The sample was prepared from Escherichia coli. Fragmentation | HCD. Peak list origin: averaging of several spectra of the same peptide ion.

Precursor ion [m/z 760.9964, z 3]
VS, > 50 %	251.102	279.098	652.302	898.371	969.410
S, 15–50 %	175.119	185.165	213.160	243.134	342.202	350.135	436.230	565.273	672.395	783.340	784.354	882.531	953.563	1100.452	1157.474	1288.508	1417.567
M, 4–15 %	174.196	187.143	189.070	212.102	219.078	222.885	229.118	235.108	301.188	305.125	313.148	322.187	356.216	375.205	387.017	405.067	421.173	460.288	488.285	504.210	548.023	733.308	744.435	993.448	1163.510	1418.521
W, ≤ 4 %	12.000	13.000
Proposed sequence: DYAATQTIEV[Dioxidation]GMADMSENFR
Confidence: secure, 98%
Theoretical neutral mass: 2279.9675 Da
Matched intensity: 73%
Residues the ladder does not order: D1-Y2, T5-I8
Assignments:
mz,ion
251.102,a2
898.371,y7
652.302,y5
279.098,b2
969.410,y8
783.340,y6
175.119,y1
1157.474,y10
350.135,b3
436.230,y3
565.273,y4
243.134,int IE
1100.452,y9
784.354,y6 iso1
1417.567,y12
1288.508,y11
235.108,int YA
1163.510,b11-H2O
322.187,y2
733.308,b7-H2O
421.173,b4
189.070,int GM
219.078,int MS
993.448,b9
504.210,b5-H2O